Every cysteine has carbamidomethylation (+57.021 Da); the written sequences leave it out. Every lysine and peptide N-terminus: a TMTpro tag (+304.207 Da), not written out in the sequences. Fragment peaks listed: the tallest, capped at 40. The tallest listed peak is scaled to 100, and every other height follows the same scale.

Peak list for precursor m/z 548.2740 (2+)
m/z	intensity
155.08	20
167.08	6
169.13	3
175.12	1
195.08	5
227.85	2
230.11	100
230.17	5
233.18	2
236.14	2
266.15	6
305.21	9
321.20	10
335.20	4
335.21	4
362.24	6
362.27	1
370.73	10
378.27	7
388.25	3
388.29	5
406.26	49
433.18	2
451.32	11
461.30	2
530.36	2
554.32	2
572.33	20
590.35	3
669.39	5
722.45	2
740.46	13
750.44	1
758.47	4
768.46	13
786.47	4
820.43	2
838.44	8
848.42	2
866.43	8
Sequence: TPS[+79.9663]PVPGG
Probability: 99%
Alternatives: n/a
Molecular formula: C39[13C]7H76N9[15N]2O17P | Calculated mass: 1094.5334 Da | Precursor error: +0.1 ppm | Cleavages seen: 2 of 7 | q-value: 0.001 | From protein: Radical S-adenosyl methionine domain-containing protein 1, mitochondrial (RSAD1, Q9HA92) | Residues: 435-442 | Taxon: Homo sapiens
Identified fragments:
155.08	20	int(PG)
167.08	6	n/a
169.13	3	n/a
175.12	1	n/a
195.08	5	n/a
227.85	2	n/a
230.11	100	y3
230.17	5	n/a
233.18	2	n/a
236.14	2	n/a
266.15	6	n/a
305.21	9	cleaved tag
321.20	10	n/a
335.20	4	n/a
335.21	4	n/a
362.24	6	n/a
362.27	1	n/a
370.73	10	n/a
378.27	7	a1
388.25	3	n/a
388.29	5	n/a
406.26	49	b1
433.18	2	n/a
451.32	11	n/a
461.30	2	n/a
530.36	2	n/a
554.32	2	n/a
572.33	20	b3-H3PO4
590.35	3	n/a
669.39	5	b4-H3PO4
722.45	2	n/a
740.46	13	n/a
750.44	1	n/a
758.47	4	n/a
768.46	13	b5-H3PO4
786.47	4	n/a
820.43	2	n/a
838.44	8	a5
848.42	2	b5-H2O
866.43	8	b5

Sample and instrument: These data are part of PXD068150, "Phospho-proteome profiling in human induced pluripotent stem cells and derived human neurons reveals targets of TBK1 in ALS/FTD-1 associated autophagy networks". Organism(s): Homo sapiens. Recorded for this sample: method: TMTpro 18-plex, Orbitrap HCD MS2. Protease used: trypsin. Fragmentation was done with HCD.